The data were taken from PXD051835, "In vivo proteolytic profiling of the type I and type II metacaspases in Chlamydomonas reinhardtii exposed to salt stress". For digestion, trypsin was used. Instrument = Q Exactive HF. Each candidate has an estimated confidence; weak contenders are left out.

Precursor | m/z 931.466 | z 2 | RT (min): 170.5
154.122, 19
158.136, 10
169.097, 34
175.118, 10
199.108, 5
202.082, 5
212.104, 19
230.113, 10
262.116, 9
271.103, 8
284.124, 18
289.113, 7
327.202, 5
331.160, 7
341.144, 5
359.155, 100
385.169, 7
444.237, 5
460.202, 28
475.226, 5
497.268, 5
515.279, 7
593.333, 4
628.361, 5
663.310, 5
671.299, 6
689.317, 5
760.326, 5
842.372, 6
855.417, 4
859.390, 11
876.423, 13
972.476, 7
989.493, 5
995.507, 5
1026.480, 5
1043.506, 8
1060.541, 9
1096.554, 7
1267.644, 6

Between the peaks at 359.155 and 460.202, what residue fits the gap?
Spacing 101.047 -> threonine (T), residue mass 101.048.

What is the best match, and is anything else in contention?
SNSLNFNVLALTQTPADG
Assignment confidence: 0.99

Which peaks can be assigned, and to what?
169.10 int PA, 199.11 int TP, 202.08 b(2), 212.10 int TQ-H2O, 230.11 int TQ, 262.12 int NF, 271.10 b(3)-H2O, 284.12 int PAD, 289.11 b(3), 327.20 int NVL, 331.16 int TQT, 341.14 y(4)-H2O, 359.16 y(4), 385.17 b(4)-NH3, 460.20 y(5), 475.23 int NFNV, 663.31 b(6), 671.30 y(7)-H2O, 689.32 y(7), 760.33 b(7)-NH3, 855.42 y(9)-H2O, 859.39 b(8)-NH3, 876.42 b(8), 972.48 b(9)-NH3, 989.49 b(9), 1043.51 b(10)-NH3, 1060.54 b(10)

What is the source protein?
Ubiquitin carboxyl-terminal hydrolase (CHLRE_03g194250v5, A0A2K3DYK1), residues 222 to 239.

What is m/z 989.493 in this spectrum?
The annotation at m/z 989.493 is b(9), which stands for the first 9 residues (SNSLNFNVL), charge 1+.